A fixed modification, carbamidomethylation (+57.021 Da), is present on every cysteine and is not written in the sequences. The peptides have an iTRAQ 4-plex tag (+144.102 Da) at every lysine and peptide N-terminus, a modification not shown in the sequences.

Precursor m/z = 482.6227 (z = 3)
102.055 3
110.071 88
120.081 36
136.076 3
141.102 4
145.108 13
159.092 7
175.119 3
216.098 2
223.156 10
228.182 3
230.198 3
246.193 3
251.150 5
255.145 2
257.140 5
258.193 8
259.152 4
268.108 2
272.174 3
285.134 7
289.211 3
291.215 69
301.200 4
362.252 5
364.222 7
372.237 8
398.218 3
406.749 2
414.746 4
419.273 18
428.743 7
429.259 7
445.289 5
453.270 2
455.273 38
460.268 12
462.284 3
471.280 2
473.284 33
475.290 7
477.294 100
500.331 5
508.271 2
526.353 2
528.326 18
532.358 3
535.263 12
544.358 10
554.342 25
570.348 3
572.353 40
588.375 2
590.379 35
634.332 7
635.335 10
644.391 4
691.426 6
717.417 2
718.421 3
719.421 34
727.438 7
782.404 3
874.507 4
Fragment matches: 291.215: y1 | 477.294: y2 | 590.379: y3 | 727.438: y4 | 364.222: y4++ | 874.507: y5 | 258.193: b1 | 372.237: b2 | 473.284: b3 | 572.353: b4 | 719.421: b5 | 428.743: b6++ | 460.268: y2-NH3 | 455.273: b3-H2O | 554.342: b4-H2O | 230.198: a1 | 445.289: a3 | 544.358: a4 | 691.426: a5 | 216.098: int(NT) | 223.156: int(HI-CO) | 251.150: int(HI) | 257.140: int(FH-CO) | 285.134: int(FH) | 398.218: int(FHI) | 110.071: imm H | 120.081: imm F | 159.092: imm W | 145.108: intact tag
Leading candidate: INTVFHIWK, high
Chemical formula: C65[13C]6H108N16[15N]2O14
Cleavages seen: 8 of 8
Source protein: Nipsnap homolog 3A (Nipsnap3a, B1AWZ3)
Position in protein: 81-89
Organism: Mus musculus
Precursor neutral mass: 1444.846 Da
Residues the ladder does not order: none

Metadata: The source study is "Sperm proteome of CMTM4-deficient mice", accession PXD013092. The sample comes from Mus musculus. Recorded for this sample: material: sperm; itraq mix: Cmtm4 knockout and wild type. Enzyme used for proteolysis: trypsin. The mass spectrometer used for acquisition was Q Exactive.